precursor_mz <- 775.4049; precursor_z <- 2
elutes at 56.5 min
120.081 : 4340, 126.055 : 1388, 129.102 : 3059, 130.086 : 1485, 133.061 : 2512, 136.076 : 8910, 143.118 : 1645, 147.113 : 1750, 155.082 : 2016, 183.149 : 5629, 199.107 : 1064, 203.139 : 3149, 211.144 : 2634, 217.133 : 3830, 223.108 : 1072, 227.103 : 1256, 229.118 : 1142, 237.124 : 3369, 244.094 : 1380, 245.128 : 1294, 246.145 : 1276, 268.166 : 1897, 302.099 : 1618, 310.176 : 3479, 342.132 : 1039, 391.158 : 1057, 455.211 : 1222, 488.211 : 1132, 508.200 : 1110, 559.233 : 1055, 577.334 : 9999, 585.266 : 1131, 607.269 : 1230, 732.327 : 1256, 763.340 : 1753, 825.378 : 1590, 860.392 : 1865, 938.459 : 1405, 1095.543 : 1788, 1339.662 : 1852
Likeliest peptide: LPPFGGEFQPGLYK, probability 0.85
Formula: C76H108N16O19
Theoretical neutral mass: 1548.7977 Da
Explained peaks:
120.081 : 4340 imm F, 126.055 : 1388 unassigned, 129.102 : 3059 y(1)-H2O, 130.086 : 1485 y(1)-NH3, 133.061 : 2512 unassigned, 136.076 : 8910 imm Y, 143.118 : 1645 unassigned, 147.113 : 1750 y(1), 155.082 : 2016 int PG, 183.149 : 5629 a(2), 199.107 : 1064 unassigned, 203.139 : 3149 unassigned, 211.144 : 2634 b(2), 217.133 : 3830 int PF-CO, 223.108 : 1072 unassigned, 227.103 : 1256 unassigned, 229.118 : 1142 unassigned, 237.124 : 3369 unassigned, 244.094 : 1380 int GGE, 245.128 : 1294 int PF, 246.145 : 1276 unassigned, 268.166 : 1897 int PGL, 302.099 : 1618 unassigned, 310.176 : 3479 y(2), 342.132 : 1039 unassigned, 391.158 : 1057 int FGGE, 455.211 : 1222 unassigned, 488.211 : 1132 int PFGGE, 508.200 : 1110 unassigned, 559.233 : 1055 unassigned, 577.334 : 9999 y(5), 585.266 : 1131 int PPFGGE, 607.269 : 1230 unassigned, 732.327 : 1256 unassigned, 763.340 : 1753 unassigned, 825.378 : 1590 unassigned, 860.392 : 1865 unassigned, 938.459 : 1405 unassigned, 1095.543 : 1788 y(10), 1339.662 : 1852 y(12)

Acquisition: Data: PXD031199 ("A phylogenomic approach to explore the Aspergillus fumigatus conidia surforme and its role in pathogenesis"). Recorded for this sample: material: conidial surface peptides (trypsin shaving); medium: potato dextrose agar. Cleaved with trypsin. MS used: Q Exactive HF.